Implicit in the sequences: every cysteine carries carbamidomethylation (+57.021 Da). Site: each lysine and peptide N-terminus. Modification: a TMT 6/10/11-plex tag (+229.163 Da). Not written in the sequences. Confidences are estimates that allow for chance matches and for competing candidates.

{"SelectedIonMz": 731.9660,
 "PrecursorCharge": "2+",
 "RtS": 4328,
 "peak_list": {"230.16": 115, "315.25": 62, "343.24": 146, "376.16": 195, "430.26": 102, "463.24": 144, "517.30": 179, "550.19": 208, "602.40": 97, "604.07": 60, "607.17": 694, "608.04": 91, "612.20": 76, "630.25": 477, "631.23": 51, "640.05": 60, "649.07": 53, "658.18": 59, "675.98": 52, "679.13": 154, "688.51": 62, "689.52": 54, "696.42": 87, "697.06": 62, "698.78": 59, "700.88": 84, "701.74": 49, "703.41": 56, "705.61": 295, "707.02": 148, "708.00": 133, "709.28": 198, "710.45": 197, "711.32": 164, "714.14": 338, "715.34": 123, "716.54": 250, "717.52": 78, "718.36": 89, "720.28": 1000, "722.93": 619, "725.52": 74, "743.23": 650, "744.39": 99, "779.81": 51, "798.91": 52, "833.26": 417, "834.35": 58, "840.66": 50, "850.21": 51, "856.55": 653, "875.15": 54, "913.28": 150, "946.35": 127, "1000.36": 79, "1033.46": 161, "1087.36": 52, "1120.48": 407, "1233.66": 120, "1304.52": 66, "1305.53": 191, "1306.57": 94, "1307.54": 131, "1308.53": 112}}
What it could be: {"LSSLIIGSSK": "99%"}
PTMs: only the fixed ones
Molecular formula: C60[13C]8H121N13[15N]2O19
Precursor error: +0.2 ppm
Explained intensity: 64%
Bonds covered: 9 of 9
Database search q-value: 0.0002
Organism: Mus musculus
Precursor neutral mass: 1461.917 Da
Residues whose order the peaks leave open: none
Assignments: 376.16 -> y1; 463.24 -> y2; 550.19 -> y3; 607.17 -> y4; 720.28 -> y5; 833.26 -> y6; 946.35 -> y7; 1033.46 -> y8; 1120.48 -> y9; 343.24 -> b1; 430.26 -> b2; 630.25 -> b4; 743.23 -> b5; 856.55 -> b6; 913.28 -> b7; 1000.36 -> b8; 1087.36 -> b9; 703.41 -> y5-NH3; 612.20 -> b4-H2O; 725.52 -> b5-H2O; 315.25 -> a1; 602.40 -> a4; 517.30 -> b3 or y8²⁺; 722.93 -> parent-H2O²⁺; 608.04 -> y4 iso1; 631.23 -> b4 iso1; 744.39 -> b5 iso1; 834.35 -> y6 iso1

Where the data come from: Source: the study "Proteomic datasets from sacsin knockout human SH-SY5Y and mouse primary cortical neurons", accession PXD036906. Species sampled: Mus musculus. Enzymatic digestion was performed using trypsin. The peptide ions were fragmented by CID. Fragment masses are of low resolution, good to about 0.5 m/z.